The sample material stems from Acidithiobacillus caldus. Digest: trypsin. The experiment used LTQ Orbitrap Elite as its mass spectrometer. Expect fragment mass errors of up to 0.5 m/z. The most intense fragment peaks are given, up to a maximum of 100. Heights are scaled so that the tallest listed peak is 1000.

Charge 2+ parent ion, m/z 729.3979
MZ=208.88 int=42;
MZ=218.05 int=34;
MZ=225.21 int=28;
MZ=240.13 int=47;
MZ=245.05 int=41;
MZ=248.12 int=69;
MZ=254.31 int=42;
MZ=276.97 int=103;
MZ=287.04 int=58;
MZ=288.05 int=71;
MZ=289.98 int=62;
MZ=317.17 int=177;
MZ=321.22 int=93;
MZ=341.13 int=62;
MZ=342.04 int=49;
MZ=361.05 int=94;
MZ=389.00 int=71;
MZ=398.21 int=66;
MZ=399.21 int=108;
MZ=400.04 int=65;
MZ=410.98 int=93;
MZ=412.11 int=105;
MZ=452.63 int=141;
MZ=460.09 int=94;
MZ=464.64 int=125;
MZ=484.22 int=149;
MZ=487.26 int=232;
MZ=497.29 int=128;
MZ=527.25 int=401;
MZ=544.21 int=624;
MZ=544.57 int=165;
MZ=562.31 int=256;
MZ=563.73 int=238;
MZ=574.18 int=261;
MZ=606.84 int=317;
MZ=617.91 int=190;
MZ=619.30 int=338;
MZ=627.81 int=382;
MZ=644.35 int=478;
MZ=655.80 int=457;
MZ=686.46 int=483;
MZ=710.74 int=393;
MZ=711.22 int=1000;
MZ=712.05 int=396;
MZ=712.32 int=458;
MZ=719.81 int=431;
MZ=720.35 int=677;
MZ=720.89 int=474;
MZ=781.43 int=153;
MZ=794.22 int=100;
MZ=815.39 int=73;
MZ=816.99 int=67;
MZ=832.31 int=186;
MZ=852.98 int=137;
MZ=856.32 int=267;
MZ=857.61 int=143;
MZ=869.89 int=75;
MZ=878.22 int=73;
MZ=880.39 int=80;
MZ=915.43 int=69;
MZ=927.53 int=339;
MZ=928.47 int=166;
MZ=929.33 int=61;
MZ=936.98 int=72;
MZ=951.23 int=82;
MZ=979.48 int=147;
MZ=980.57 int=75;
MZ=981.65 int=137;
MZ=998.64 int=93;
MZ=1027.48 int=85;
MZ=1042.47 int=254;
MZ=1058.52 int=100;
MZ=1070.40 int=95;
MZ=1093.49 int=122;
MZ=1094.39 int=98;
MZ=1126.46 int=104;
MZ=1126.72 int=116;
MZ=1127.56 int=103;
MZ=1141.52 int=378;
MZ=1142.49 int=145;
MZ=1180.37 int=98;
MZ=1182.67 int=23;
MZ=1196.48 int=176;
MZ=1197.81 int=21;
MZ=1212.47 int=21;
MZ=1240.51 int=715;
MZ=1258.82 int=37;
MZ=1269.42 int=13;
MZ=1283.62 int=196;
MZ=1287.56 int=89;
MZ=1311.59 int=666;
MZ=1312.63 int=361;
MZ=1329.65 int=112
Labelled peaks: 218.05 (y2), 317.17 (y3), 686.46 (y6), 927.53 (y9), 998.64 (y10), 1127.56 (y11), 1287.56 (y12), 644.35 (y12^2+), 460.09 (b4), 1042.47 (b10), 1141.52 (b11), 1240.51 (b12), 1311.59 (b13), 398.21 (y4-18), 399.21 (y4-17), 781.43 (y7-18), 574.18 (a6), 1283.62 (a13), 464.64 (b9^2+ or y9^2+), 720.35 (precursor-18^2+), 1142.49 (b11 13C), 1312.63 (b13 13C)
Peptide call: AVC(cam)EAAGLRNVVAK, 99%
Molecular formula: C61H108N20O19S | Calculated monoisotopic mass: 1456.7820 Da | Bond coverage: 9 of 13 | Protein's organism: Acidithiobacillus caldus | Order not fixed by the main ion series: A1-V2, A6-L8, R9-N10